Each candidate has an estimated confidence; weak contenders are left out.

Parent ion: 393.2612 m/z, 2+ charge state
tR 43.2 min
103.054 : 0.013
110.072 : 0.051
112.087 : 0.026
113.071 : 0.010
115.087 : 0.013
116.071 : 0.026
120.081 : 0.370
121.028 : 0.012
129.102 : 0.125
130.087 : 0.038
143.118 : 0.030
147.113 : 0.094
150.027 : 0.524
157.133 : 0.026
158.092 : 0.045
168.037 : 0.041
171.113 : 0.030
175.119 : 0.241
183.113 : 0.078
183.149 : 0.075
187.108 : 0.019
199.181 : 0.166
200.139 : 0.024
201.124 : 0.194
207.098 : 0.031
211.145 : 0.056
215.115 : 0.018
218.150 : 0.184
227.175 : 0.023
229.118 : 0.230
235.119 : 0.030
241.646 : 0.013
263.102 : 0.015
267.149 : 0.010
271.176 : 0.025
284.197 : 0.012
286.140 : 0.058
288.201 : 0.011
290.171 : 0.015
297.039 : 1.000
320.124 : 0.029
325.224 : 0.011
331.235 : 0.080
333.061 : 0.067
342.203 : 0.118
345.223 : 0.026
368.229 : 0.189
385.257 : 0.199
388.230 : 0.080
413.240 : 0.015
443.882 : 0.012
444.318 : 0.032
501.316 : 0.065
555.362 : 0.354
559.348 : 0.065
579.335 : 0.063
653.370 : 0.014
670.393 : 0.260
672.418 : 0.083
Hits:
* IIDIIAK (confidence 50%)
* LLDLIAK (confidence 50%)
Explained peaks for the leading candidate:
103.054 : 0.013 (?)
110.072 : 0.051 (?)
112.087 : 0.026 (?)
113.071 : 0.010 (?)
115.087 : 0.013 (?)
116.071 : 0.026 (?)
120.081 : 0.370 (?)
121.028 : 0.012 (?)
129.102 : 0.125 (y(1)-H2O)
130.087 : 0.038 (y(1)-NH3)
143.118 : 0.030 (?)
147.113 : 0.094 (y(1))
150.027 : 0.524 (?)
157.133 : 0.026 (?)
158.092 : 0.045 (?)
168.037 : 0.041 (?)
171.113 : 0.030 (?)
175.119 : 0.241 (?)
183.113 : 0.078 (?)
183.149 : 0.075 (?)
187.108 : 0.019 (?)
199.181 : 0.166 (a(2))
200.139 : 0.024 (y(2)-H2O)
201.124 : 0.194 (y(2)-NH3)
207.098 : 0.031 (?)
211.145 : 0.056 (?)
215.115 : 0.018 (?)
218.150 : 0.184 (y(2))
227.175 : 0.023 (b(2))
229.118 : 0.230 (?)
235.119 : 0.030 (?)
241.646 : 0.013 (?)
263.102 : 0.015 (?)
267.149 : 0.010 (?)
271.176 : 0.025 (?)
284.197 : 0.012 (?)
286.140 : 0.058 (?)
288.201 : 0.011 (?)
290.171 : 0.015 (?)
297.039 : 1.000 (?)
320.124 : 0.029 (?)
325.224 : 0.011 (?)
331.235 : 0.080 (y(3))
333.061 : 0.067 (?)
342.203 : 0.118 (b(3))
345.223 : 0.026 (?)
368.229 : 0.189 (?)
385.257 : 0.199 (?)
388.230 : 0.080 (?)
413.240 : 0.015 (?)
443.882 : 0.012 (?)
444.318 : 0.032 (y(4))
501.316 : 0.065 (?)
555.362 : 0.354 (?)
559.348 : 0.065 (y(5))
579.335 : 0.063 (?)
653.370 : 0.014 (?)
670.393 : 0.260 (?)
672.418 : 0.083 (?)
Another precursor seems to contribute: IDGLPLR (2+), giving 175.119 -> y(1), 229.118 -> b(2), 286.140 -> b(3), 385.257 -> y(3), 555.362 -> y(5), 670.393 -> y(6)

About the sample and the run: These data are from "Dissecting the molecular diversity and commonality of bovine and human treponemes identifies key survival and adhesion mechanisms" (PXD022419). Sample details: material: cell pellet. The sample was digested using trypsin. Measurements were performed with Q Exactive as the instrument.